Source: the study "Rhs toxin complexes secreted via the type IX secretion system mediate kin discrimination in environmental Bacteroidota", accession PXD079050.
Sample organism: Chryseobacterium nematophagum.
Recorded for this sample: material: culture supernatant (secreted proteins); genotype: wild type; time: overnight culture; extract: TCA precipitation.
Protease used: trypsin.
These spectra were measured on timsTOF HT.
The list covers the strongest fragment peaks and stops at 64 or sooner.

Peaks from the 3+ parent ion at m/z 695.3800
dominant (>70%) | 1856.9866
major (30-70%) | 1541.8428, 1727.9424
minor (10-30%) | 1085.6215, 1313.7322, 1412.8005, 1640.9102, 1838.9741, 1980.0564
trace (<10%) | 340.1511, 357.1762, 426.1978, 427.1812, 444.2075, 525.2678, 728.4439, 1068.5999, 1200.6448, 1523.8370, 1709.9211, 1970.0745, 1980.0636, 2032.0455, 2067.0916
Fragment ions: 728.4439 y6; 1085.6215 y10; 1200.6448 y11; 1313.7322 y12; 1412.8005 y13; 1541.8428 y14; 1640.9102 y15; 1727.9424 y16; 1856.9866 y17; 1970.0745 y18; 357.1762 b3; 444.2075 b4; 1068.5999 y10-NH3; 1523.8370 y14-H2O; 1709.9211 y16-H2O; 1838.9741 y17-H2O; 340.1511 b3-NH3; 426.1978 b4-H2O; 427.1812 b4-NH3; 525.2678 b5-H2O
Call: NIESVEVIDGSGRVVNQIR
Certainty: high, 99%
PTMs: none | Molecular formula: C87H150N28O31 | Precursor error: +7.7 ppm | Intensity explained: 94% | Backbone bonds with an ion: 10 of 18 | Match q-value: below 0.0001 | Protein: T9SS C-terminal target domain-containing protein (D1632_04965, A0A3M7LFJ5) | Position in protein: 755-773 | Precursor neutral mass: 2083.118 Da | Residues the ladder does not order: G10-R13, V14-R19